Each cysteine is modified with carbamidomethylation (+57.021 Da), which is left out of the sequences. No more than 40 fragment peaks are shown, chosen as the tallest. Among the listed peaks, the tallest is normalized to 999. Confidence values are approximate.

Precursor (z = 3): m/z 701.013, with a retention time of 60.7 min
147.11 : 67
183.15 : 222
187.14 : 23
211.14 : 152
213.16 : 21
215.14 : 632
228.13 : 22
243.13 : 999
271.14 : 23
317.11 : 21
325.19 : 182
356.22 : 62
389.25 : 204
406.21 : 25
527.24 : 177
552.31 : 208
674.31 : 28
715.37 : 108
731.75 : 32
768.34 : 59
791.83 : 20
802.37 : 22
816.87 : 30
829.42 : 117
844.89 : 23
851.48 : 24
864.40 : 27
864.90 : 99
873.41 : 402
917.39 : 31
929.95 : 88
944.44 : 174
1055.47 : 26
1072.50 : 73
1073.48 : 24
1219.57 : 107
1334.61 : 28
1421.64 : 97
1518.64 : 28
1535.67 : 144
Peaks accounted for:
y1 +K: 147.11
y2 +K[GG]: 389.25
y3 +Y: 552.31
y4 +Y: 715.37
y5 +N: 829.42
y6 +D: 944.44
y7 +Q: 1072.50
y8 +F: 1219.57
y9 +D: 1334.61
y10 +S: 1421.64
y11 +N: 1535.67
y11++: 768.34
y13++ +PL: 873.41
y14++ +I: 929.95
b2 +LE: 243.13
b3 +I: 356.22
y7-NH3: 1055.47
y11-NH3: 1518.64
y13-H2O++: 864.40
y13-NH3++: 864.90
a2: 215.14
int. IP-CO: 183.15
int. IP: 211.14
int. LN: 228.13
int. NSD: 317.11
int. PLN: 325.19
int. YK[GG]: 406.21
int. PLNSD: 527.24
int. PLNSDF: 674.31
Putative peptide: LEIPLNSDFQDNYYK[GG]K (confident, 99%)
Formula: C95H141N23O31
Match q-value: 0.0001
Protein match: Macrophage colony-stimulating factor 1 receptor (Csf1r, P09581)
Residues: 244-259
Taxon: Mus musculus
Precursor neutral mass: 2100.017 Da
Order not shown by the fragments: L1-E2, P4-L5

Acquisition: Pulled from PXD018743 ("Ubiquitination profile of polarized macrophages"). The sample is from Mus musculus. Urea lysis, DTT reduction, iodoacetamide alkylation, trypsin digestion, C18 desalting, K-ε-GG antibody enrichment (PTMScan); nanoLC on 30 cm C18 column, Q Exactive Plus data-dependent top 10, positive mode. Experimental condition: material: macrophages; treatment: interleukin-4; extract: K-ε-GG ubiquitin remnant peptide enrichment. Proteins were cut into peptides with trypsin. The fragmentation method was HCD.